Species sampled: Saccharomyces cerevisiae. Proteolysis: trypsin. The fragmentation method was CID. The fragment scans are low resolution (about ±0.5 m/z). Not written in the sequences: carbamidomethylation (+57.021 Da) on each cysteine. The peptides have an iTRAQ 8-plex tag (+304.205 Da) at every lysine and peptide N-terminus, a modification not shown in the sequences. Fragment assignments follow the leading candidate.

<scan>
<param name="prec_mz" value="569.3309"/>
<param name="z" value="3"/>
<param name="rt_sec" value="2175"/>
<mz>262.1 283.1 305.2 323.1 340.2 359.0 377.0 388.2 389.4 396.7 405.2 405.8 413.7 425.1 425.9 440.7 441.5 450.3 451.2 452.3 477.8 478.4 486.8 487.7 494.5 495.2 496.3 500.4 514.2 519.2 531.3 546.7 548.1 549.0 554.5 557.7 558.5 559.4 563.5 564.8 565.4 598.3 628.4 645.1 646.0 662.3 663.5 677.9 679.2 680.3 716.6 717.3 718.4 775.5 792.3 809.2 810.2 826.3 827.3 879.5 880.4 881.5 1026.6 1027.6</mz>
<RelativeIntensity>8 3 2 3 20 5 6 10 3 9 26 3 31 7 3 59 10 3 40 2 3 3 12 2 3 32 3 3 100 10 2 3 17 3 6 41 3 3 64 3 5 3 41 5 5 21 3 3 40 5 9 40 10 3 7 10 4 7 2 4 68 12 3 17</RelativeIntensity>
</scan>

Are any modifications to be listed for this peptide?
Nope.

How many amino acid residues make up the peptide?
9 residues.

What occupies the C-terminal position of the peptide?
K (lysine).

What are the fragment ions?
m/z 340.2: y3²⁺
m/z 413.7: y4²⁺
m/z 440.7: b5²⁺
m/z 451.2: y1
m/z 452.3: y1+i
m/z 495.2: y5²⁺
m/z 514.2: b6²⁺
m/z 548.1: y2-NH3
m/z 549.0: y2-NH3+i
m/z 563.5: prec-H2O³⁺
m/z 565.4: y2
m/z 628.4: b8²⁺
m/z 662.3: y3-NH3
m/z 679.2: y3
m/z 680.3: y3+i
m/z 717.3: b4
m/z 718.4: b4+i
m/z 826.3: y4
m/z 827.3: y4+i
m/z 880.4: b5
m/z 881.5: b5+i
m/z 1027.6: b6

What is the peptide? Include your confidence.
DILAYFNNK (99%)

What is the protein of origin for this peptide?
Restriction of telomere capping protein 5 (RTC5, Q12108), residues 26 to 34.

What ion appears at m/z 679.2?
m/z 679.2 = y3; the last 3 residues (NNK), charge 1+.

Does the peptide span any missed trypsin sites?
None were missed.